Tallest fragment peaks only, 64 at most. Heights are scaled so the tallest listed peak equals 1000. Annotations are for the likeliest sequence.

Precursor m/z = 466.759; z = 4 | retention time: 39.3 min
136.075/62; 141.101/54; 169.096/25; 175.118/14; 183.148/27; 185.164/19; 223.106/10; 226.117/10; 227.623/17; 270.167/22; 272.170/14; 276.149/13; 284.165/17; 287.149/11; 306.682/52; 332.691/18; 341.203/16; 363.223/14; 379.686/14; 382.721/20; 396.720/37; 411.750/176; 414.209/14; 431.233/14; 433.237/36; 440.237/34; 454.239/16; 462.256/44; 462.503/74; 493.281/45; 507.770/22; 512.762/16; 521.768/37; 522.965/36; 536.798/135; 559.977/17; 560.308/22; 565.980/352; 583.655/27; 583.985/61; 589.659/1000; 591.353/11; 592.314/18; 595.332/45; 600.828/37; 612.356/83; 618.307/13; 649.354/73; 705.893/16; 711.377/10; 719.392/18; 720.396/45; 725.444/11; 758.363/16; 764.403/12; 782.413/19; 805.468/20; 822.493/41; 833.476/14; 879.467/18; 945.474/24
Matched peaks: 175.118 is y1 +R, 272.170 is y2 +P, 612.356 is y5 +PSR, 306.682 is y5^2+, 725.444 is y6 +L, 363.223 is y6^2+, 822.493 is y7 +P, 411.750 is y7^2+, 493.281 is y8^2+ +Y, 536.798 is y9^2+ +S, 600.828 is y10^2+ +Q, 649.354 is y11^2+ +P, 433.237 is y11^3+, 705.893 is y12^2+ +I, 522.965 is y13^3+ +R, 565.980 is y14^3+ +E, 589.659 is y15^3+ +A, 169.096 is b2 +PA, 454.239 is b4 +ER, 227.623 is b4^2+, 284.165 is b5^2+ +I, 332.691 is b6^2+ +P, 396.720 is b7^2+ +Q, 879.467 is b8 +S, 440.237 is b8^2+, 521.768 is b9^2+ +Y, 595.332 is y5-NH3, 805.468 is y7-NH3, 592.314 is y10-NH3^2+, 431.233 is b8-H2O^2+, 512.762 is b9-H2O^2+, 141.101 is a2, 462.256 is prec-H2O^4+, 462.503 is prec-NH3^4+, 226.117 is int. PQ, 136.075 is imm(Y)
Proposed sequence: PAERIPQSYPLPSRPR
Chance of being right: 0.99
Elemental formula: C83H134N26O23; Calculated mass: 1863.0115 Da; Share of listed intensity explained: 85%; Bond coverage: 13 of 15; Precursor neutral mass: 1863.007 Da; Order not shown by the fragments: P12-R14

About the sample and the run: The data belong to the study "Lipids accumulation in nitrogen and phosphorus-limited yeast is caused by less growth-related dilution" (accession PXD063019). The study covers Yarrowia lipolytica and Rhodotorula toruloides. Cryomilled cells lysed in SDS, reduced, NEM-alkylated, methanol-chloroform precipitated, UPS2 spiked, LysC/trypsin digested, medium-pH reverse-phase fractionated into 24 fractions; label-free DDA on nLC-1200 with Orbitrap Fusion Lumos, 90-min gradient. The sample: strain: IFO0880; material: cells; method: label-free data-dependent acquisition, Orbitrap Fusion Lumos. For digestion, trypsin was used. Frag. method: HCD.